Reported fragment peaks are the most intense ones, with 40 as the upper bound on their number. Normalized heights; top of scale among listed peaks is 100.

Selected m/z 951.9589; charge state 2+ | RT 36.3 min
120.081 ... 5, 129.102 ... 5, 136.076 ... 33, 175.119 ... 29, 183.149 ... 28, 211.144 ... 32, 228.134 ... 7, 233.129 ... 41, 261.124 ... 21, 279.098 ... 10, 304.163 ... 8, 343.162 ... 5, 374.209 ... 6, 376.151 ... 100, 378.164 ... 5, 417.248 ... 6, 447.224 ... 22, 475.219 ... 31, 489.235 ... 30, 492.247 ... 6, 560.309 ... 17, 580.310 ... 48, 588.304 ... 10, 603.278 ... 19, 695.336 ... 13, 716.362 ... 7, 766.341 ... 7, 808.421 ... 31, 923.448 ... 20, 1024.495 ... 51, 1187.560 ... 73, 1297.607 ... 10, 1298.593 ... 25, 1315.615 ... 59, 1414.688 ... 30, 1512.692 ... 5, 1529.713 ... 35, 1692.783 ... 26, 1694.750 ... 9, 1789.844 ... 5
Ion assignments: 376.151 = int(PYD), 1187.560 = y9, 1315.615 = y10, 1024.495 = y8, 580.310 = y4, 233.129 = int(PY-CO), 1529.713 = y12, 136.076 = Imm-Y, 211.144 = b2, 808.421 = y6, 475.219 = int(PYDV), 489.235 = b4, 1414.688 = y11, 175.119 = y1, 183.149 = a2, 1692.783 = y13, 1298.593 = y10-NH3, 261.124 = int(PY), 923.448 = y7, 603.278 = int(PYDVQ), 560.309 = a5, 695.336 = y5, 1297.607 = y10-H2O, 588.304 = b5, 279.098 = int(YD), 304.163 = y2, 716.362 = b6, 228.134 = int(VQ), 766.341 = int(PYDVQY), 492.247 = int(VQYT), 417.248 = y3, 374.209 = b3, 1789.844 = y14, 378.164 = int(YDV), 343.162 = int(DVQ), 1512.692 = y12-NH3
Putative IDs:
- IPYDVQYTDIDYLER | confident
Modifications: none
Monoisotopic mass: 1901.9047 Da
Precursor mass error: -0.8 ppm
Explained intensity: 95%
Bonds covered: 14 of 14
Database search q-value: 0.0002

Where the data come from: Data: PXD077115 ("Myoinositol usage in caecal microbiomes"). Derived from Gallus gallus. Experimental condition: material: enrichment culture cell pellet from caecal digesta; treatment: 13C-labelled myo-inositol, 1 mM; dose: 1 mM; time: 8 hour incubation; medium: anaerobic minimal medium, 39 °C. Digested with trypsin. Instrument and fragmentation method: Q Exactive HF, HCD.